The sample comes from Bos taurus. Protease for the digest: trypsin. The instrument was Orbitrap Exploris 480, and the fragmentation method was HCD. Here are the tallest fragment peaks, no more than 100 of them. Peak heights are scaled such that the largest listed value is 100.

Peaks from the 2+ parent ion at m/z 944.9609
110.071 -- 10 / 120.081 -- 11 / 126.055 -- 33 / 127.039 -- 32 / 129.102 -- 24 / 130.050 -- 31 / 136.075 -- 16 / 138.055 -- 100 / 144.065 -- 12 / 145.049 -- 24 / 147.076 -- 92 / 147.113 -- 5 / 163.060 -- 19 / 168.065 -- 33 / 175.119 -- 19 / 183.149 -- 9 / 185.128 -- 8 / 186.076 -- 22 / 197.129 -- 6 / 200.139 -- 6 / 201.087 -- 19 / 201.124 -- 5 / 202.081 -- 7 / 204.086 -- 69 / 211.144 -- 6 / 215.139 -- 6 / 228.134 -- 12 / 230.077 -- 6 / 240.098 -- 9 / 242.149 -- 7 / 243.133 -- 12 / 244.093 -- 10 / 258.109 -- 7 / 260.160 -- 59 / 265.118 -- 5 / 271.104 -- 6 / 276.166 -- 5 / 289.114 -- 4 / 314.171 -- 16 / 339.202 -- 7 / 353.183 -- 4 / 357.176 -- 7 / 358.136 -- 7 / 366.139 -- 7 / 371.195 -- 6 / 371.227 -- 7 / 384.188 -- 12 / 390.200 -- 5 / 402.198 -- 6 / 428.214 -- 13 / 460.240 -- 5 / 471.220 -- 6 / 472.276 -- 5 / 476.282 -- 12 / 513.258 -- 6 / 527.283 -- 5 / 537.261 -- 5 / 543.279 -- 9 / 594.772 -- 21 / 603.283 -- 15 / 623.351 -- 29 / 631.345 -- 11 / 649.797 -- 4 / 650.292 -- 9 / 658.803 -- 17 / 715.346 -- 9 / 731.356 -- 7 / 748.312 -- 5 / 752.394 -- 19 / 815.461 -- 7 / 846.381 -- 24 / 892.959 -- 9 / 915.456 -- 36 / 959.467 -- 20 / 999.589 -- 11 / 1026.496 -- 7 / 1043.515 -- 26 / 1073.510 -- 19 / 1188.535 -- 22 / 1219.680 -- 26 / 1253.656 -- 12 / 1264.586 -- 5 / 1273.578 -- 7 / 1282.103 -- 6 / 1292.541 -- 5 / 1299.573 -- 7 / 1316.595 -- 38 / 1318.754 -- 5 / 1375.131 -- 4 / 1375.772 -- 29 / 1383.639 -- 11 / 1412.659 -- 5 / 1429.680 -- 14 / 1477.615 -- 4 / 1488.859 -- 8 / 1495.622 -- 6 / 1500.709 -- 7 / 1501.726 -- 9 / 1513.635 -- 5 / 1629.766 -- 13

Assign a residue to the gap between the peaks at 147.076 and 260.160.
That is a gap of 113.084, so it matches leucine or isoleucine (L/I) (residue mass 113.084).

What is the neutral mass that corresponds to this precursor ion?
Using (m/z − 1.00728) × 2, the mass is 1887.907 Da.

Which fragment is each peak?
147.076: y1 +Q; 260.160: y2 +L; 460.240: y4 +AE; 371.227: b3 +KLE; 543.279: b5 +GD; 731.356: b7 +ST; 846.381: b8 +D; 959.467: b9 +L; 1073.510: b10 +N; 537.261: b10^2; 1188.535: b11 +D; 594.772: b11^2; 1316.595: b12 +Q; 658.803: b12^2; 1429.680: b13 +I; 715.346: b13^2; 1500.709: b14 +A; 1629.766: b15 +E; 130.050: y1-NH3; 242.149: y2-H2O; 243.133: y2-NH3; 371.195: y3-H2O; 1299.573: b12-NH3; 649.797: b12-H2O^2; 650.292: b12-NH3^2; 1412.659: b13-NH3; 314.171: int. IAE; 357.176: int. DQI; 358.136: int. NDQ; 428.214: int. DQIA; 471.220: int. LNDQ

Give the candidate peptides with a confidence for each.
KLEGDSTDLNDQIAELQ (99%)

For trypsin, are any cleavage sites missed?
Missed cleavage count: 1; located after K1.

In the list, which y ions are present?
y1, y2 and y4.

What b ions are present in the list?
b3, b5, b7, b8, b9, b10, b11, b12, b13, b14 and b15.

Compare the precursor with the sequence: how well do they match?
Calculated m/z: 944.9604; error: +0.6 ppm.